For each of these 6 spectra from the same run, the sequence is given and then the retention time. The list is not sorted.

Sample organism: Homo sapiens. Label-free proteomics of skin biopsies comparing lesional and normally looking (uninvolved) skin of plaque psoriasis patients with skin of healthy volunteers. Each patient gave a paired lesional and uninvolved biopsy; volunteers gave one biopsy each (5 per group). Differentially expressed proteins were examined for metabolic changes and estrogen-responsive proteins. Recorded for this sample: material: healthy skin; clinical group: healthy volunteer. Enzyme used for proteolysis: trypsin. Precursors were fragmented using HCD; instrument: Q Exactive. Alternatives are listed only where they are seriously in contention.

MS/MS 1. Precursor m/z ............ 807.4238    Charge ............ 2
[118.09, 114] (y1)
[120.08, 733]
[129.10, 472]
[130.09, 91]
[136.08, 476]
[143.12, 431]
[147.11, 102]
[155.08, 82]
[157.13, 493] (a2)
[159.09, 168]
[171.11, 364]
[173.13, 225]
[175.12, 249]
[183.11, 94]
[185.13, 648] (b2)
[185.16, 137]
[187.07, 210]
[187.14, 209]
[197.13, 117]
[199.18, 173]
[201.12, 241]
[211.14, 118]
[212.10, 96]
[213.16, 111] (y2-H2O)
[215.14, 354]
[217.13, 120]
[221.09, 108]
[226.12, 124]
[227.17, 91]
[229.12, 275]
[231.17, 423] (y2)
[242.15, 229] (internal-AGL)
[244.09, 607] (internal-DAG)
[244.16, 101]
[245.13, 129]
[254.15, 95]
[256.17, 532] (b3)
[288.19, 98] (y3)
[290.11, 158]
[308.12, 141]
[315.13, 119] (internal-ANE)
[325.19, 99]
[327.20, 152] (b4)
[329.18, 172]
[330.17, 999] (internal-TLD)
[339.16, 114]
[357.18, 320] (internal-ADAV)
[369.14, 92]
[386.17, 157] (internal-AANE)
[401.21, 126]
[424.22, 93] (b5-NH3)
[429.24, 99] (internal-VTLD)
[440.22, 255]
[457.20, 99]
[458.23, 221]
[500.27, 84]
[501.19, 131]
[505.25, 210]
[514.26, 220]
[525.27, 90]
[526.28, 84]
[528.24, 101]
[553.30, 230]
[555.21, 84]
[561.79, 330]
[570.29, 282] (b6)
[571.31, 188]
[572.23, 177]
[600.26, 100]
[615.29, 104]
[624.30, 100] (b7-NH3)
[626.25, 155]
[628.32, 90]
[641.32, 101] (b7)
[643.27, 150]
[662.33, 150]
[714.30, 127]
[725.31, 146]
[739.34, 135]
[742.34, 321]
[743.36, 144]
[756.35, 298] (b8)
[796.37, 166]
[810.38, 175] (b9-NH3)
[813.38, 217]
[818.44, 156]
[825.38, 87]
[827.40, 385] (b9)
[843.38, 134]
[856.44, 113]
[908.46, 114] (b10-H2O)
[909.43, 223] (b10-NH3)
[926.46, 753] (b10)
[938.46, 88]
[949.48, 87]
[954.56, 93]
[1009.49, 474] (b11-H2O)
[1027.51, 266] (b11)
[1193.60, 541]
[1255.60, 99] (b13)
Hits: {"AIAANEADAVTLDAGLV": "99%"}
tR = 65.9 min

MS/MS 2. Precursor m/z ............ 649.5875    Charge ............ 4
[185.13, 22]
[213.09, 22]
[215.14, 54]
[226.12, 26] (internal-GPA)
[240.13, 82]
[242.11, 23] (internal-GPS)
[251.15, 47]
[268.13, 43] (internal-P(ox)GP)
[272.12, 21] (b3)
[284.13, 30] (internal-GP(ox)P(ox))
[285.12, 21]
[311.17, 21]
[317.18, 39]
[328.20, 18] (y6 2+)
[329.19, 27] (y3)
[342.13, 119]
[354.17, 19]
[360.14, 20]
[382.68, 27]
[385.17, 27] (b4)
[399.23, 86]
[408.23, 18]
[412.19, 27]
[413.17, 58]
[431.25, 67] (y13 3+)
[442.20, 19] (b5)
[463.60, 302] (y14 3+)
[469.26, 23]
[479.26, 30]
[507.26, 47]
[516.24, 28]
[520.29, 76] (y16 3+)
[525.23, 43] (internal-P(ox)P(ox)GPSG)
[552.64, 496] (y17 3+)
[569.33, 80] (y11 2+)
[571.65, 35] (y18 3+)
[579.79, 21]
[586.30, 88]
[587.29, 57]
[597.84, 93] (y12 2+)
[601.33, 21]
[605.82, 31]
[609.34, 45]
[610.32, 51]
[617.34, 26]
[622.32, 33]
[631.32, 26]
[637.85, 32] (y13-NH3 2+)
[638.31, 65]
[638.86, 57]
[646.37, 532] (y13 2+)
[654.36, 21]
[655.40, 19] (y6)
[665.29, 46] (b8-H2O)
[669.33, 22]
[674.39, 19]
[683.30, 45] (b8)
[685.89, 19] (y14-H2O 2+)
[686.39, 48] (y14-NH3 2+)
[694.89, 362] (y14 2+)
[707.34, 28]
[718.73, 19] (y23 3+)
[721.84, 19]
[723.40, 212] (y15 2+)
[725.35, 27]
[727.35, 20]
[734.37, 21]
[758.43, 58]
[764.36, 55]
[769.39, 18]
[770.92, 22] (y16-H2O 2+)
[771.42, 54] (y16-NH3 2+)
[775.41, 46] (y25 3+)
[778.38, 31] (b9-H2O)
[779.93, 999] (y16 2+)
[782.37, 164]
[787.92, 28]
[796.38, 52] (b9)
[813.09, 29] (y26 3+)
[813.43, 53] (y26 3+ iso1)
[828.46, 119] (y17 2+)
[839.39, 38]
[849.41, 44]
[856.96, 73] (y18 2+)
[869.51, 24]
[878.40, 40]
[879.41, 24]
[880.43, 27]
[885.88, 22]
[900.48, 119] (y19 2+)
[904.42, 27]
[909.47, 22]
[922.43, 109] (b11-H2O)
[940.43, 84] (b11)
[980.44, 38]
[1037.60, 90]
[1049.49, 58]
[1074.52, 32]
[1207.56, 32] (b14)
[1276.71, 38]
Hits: {"TGP(ox)P(ox)GPSGISGPP(ox)GPPGPAGKEGLRGPR": "85%"}
tR = 36.0 min

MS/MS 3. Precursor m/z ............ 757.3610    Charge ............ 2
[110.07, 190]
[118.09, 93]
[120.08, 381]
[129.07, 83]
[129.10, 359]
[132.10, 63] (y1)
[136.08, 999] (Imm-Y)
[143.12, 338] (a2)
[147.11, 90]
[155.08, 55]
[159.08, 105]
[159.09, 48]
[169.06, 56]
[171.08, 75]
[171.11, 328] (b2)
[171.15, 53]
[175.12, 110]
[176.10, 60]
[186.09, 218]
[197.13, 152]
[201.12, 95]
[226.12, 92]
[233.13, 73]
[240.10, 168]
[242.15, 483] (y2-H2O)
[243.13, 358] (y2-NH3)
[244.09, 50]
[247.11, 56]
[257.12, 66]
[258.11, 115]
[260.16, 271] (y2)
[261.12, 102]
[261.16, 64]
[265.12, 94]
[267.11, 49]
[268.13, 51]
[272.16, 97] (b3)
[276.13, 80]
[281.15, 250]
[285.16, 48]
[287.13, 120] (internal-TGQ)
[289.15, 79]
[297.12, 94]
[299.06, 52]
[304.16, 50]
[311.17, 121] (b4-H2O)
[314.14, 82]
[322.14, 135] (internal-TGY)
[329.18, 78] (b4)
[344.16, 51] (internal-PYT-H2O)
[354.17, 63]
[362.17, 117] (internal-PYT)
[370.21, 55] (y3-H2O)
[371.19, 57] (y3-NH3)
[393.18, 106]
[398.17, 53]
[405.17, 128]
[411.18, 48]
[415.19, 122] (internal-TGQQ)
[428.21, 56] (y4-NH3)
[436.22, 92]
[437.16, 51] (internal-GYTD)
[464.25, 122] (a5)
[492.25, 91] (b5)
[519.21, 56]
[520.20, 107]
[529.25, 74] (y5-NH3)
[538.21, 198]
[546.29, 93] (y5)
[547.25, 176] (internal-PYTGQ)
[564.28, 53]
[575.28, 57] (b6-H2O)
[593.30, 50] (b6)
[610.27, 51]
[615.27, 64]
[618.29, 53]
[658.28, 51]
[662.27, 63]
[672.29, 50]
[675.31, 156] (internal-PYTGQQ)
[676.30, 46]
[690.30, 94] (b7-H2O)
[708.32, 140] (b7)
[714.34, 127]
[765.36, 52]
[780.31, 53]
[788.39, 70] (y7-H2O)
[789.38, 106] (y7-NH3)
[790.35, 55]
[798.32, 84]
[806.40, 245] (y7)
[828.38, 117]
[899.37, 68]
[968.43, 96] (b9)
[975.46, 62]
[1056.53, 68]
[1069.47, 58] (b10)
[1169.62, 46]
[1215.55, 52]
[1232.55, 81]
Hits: {"AVTGYTDPYTGQQI": "99%"}
tR = 55.6 min

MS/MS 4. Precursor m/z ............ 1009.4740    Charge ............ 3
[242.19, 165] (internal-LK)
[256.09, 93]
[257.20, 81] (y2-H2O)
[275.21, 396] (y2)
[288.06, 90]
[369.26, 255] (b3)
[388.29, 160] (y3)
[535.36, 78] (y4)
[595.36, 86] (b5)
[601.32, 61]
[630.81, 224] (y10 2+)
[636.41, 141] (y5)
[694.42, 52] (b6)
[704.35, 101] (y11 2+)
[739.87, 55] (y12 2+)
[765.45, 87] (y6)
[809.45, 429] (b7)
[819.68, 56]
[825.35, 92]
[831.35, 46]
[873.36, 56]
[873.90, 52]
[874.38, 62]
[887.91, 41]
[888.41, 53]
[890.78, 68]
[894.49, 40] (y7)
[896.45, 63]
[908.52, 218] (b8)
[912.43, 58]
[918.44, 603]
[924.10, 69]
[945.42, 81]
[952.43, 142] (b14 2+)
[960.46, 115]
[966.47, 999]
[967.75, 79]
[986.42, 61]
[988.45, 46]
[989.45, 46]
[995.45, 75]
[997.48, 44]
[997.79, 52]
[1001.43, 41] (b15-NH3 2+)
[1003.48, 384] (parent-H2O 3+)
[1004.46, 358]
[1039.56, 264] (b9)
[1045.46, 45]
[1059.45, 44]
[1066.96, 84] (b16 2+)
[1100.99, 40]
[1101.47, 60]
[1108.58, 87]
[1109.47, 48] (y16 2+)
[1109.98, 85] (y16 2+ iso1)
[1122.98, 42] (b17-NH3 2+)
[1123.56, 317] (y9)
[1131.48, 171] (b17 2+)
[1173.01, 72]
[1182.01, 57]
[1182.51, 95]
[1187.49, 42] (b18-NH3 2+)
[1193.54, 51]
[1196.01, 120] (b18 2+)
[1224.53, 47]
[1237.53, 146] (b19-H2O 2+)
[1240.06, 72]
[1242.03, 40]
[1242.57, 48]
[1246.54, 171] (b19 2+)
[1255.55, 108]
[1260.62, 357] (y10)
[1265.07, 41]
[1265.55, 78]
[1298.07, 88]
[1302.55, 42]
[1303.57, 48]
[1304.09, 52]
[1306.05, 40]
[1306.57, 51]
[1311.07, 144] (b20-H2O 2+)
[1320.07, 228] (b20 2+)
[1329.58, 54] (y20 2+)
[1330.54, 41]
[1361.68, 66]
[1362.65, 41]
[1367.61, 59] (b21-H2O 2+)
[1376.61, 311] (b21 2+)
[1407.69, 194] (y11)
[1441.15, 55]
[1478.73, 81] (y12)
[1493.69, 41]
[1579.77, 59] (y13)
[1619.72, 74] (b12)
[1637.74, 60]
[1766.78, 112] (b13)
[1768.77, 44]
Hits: {"LVRPEVDVMC(gsh)TAFHDNEETFLKK": "90%"}
tR = 58.7 min

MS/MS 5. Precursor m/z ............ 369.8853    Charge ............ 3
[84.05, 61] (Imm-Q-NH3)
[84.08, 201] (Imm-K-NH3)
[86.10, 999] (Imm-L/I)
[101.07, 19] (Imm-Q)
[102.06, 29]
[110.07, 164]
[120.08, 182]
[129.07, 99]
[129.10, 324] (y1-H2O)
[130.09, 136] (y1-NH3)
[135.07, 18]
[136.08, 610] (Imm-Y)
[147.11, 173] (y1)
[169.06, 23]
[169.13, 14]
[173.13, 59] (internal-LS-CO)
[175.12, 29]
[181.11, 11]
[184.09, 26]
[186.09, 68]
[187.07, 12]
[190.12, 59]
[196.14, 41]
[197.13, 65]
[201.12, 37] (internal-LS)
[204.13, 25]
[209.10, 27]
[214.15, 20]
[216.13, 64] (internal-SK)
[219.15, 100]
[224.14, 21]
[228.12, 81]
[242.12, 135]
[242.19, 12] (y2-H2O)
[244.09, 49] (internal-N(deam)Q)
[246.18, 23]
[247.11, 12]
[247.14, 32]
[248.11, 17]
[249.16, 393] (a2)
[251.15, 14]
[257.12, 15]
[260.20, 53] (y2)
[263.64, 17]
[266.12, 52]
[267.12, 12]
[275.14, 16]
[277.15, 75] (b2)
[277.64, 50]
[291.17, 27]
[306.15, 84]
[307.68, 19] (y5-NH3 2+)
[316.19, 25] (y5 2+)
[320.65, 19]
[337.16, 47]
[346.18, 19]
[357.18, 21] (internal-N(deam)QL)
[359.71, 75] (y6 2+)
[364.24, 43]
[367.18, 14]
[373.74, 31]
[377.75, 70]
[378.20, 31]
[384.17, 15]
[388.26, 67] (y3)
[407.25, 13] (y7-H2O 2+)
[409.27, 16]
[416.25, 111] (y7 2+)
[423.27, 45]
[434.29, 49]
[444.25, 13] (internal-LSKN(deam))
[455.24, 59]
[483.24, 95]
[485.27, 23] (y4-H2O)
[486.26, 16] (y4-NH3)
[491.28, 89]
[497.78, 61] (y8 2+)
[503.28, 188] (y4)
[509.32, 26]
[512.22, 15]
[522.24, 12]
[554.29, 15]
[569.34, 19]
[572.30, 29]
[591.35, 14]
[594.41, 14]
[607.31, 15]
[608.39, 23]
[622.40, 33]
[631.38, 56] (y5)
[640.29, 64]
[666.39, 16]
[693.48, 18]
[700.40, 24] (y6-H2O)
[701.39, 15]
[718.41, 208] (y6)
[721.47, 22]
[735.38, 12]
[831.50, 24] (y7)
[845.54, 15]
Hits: {"LYLSKN(deam)QLK": "95%"}
tR = 35.8 min

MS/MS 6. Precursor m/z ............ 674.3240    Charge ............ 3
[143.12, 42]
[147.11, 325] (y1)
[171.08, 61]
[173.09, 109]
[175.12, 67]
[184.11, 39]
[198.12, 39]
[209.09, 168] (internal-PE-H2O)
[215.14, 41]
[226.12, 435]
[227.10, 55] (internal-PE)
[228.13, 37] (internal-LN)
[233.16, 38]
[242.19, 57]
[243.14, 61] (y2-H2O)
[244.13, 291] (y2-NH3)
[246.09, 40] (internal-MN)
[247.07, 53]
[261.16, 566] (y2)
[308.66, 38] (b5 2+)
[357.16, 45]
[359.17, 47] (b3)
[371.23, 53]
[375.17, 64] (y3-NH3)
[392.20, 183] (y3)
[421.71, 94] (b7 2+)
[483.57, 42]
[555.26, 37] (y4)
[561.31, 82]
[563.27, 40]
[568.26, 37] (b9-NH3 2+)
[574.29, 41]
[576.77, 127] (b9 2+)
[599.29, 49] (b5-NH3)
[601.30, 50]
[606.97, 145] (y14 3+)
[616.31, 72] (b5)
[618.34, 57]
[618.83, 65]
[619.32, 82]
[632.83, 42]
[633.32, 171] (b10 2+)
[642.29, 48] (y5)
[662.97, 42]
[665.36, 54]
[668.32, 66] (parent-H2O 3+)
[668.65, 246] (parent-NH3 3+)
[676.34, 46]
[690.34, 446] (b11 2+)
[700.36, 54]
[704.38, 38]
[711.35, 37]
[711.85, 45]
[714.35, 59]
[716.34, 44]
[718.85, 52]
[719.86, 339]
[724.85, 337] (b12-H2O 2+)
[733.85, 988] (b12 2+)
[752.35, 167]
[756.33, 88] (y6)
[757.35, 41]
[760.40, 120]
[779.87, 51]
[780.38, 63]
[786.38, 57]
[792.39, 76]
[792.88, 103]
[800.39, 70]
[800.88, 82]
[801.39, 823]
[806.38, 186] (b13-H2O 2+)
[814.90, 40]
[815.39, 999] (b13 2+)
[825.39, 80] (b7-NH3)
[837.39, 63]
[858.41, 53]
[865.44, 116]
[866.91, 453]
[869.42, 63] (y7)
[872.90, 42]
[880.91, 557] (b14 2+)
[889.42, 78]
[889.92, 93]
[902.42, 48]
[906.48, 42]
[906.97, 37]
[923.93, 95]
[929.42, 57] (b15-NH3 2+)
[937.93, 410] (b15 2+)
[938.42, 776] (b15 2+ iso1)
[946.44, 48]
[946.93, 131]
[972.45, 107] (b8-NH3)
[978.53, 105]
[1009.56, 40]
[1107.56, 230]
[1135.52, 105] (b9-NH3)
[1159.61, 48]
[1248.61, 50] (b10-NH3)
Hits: {"SDRTRPEFYLNSYMNK": "99%"}
tR = 50.8 min